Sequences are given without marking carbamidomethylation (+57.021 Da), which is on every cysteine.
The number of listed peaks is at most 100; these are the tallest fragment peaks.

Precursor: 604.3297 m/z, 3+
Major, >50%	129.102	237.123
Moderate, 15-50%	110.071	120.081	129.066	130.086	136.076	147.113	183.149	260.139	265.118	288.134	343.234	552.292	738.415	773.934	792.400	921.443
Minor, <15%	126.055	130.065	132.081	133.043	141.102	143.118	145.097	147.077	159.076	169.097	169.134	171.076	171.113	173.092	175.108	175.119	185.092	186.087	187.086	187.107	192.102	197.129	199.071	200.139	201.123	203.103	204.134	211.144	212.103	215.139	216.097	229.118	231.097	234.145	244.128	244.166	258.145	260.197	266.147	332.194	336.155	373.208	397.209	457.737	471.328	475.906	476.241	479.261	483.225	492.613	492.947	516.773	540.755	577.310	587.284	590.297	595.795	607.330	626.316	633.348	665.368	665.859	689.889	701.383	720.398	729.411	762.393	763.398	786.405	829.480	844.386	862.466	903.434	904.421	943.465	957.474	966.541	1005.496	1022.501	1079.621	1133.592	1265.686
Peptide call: TYAPIGEIHKDDKPVK (very strong, 99%)
Share of listed intensity explained: 45% | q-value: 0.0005 | Protein: Calcium-transporting ATPase (ATP2A2, A0AAA9T933) | Position in protein: 388-403 | Measured neutral mass: 1809.967 Da | Residues whose order the peaks leave open: T1-Y2, G6-E7, P14-V15
Interpreted peaks: 147.113 is y1 | 343.234 is y3 | 471.328 is y4 | 701.383 is y6 | 829.480 is y7 | 966.541 is y8 | 1079.621 is y9 | 1265.686 is y11 | 633.348 is y11^2 | 689.889 is y12^2 | 738.415 is y13^2 | 492.613 is y13^3 | 773.934 is y14^2 | 265.118 is b2 | 336.155 is b3 | 129.102 is y1-H2O | 130.086 is y1-NH3 | 729.411 is y13-H2O^2 | 237.123 is a2 | 397.209 is int(PIGE) | 110.071 is H immonium | 136.076 is Y immonium | 492.947 is y13^3+i

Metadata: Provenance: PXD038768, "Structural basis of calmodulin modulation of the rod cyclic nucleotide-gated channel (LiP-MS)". Sample source (organism): Bos taurus. Rod outer segments in LiP buffer, calmodulin titration, 5 min proteinase K or water, boiled, deoxycholate, TCEP/iodoacetamide, trypsin/Lys-C, C18 cleanup; Easy-nLC 1200 C18 120 min gradient, Orbitrap Exploris 480, 41-window DIA; pooled DDA for library. Experimental condition: material: rod outer segment membranes. Protein digestion was performed with trypsin. Run on Orbitrap Exploris 480, fragmented with HCD.